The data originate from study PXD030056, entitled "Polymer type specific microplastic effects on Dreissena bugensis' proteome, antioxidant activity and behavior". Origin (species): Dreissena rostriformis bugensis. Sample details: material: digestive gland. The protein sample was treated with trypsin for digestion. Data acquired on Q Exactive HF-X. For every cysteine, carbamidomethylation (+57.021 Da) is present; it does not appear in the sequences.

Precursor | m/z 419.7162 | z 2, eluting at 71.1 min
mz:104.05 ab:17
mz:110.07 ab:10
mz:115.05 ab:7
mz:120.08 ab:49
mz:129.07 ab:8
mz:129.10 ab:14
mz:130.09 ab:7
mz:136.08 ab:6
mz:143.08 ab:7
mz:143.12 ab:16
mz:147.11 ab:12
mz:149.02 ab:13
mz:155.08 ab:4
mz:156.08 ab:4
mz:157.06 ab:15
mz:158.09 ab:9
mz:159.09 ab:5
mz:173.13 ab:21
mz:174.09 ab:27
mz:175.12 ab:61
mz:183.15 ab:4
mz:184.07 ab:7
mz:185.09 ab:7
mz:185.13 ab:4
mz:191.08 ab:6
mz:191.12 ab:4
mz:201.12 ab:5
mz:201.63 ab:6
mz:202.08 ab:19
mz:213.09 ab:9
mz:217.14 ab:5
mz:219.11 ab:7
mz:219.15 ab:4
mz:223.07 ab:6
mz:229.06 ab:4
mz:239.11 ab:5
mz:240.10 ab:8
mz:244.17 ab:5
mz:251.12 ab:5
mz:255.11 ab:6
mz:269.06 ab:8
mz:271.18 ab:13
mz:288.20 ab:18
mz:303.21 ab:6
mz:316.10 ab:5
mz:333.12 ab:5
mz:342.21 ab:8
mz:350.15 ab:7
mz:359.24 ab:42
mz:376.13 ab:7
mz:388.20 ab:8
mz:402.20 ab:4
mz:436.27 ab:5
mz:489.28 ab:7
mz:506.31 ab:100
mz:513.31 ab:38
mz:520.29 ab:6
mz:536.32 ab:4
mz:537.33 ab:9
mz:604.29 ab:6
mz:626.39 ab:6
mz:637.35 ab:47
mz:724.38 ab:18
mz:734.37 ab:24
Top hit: NSMFAIR [99%]
PTMs: none
Elemental formula: C36H59N11O10S
Theoretical neutral mass: 837.4167 Da
Intensity explained: 56%
Bonds covered: 6 of 6
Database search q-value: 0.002
Termini: one end was not made by the enzyme
Order not shown by the fragments: none
Ions assigned: 104.05 = Imm-M | 120.08 = Imm-F | 158.09 = y1-NH3 | 174.09 = a2 | 175.12 = y1 | 184.07 = b2-H2O | 185.13 = int. AI | 191.12 = int. FA-CO | 202.08 = b2 | 219.11 = int. FA | 271.18 = y2-NH3 | 288.20 = y2 | 316.10 = b3-NH3 | 333.12 = b3 | 342.21 = y3-NH3 | 350.15 = int. MFA | 359.24 = y3 | 489.28 = y4-NH3 | 506.31 = y4 | 637.35 = y5 | 724.38 = y6